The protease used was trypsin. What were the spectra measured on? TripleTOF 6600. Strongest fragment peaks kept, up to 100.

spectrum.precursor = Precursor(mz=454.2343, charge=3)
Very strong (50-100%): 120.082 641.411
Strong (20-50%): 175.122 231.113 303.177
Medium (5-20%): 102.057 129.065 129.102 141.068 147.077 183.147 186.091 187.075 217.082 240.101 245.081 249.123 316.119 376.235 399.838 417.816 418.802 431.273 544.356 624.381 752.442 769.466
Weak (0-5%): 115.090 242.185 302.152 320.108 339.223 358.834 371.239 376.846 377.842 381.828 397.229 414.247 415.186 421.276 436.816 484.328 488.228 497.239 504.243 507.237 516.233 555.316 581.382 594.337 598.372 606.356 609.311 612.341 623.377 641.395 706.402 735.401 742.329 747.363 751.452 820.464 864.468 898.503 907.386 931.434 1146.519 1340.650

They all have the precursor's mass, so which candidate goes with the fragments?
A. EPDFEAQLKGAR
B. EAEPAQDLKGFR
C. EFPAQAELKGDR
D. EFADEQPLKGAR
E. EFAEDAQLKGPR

It is D, EFADEQPLKGAR. Matches (b and y ions) = 4 for A, 2 for B, 1 for C, 7 for D and 2 for E.

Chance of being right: 99%
Fragment annotation: 641.411 y6, 120.082 immonium F, 303.177 y3, 175.122 y1, 544.356 y5, 431.273 y4, 249.123 a2, 752.442 y7-NH3, 624.381 y6-NH3, 769.466 y7, 129.065 int(GA), 242.185 int(LK), 414.247 y4-NH3, 898.503 y8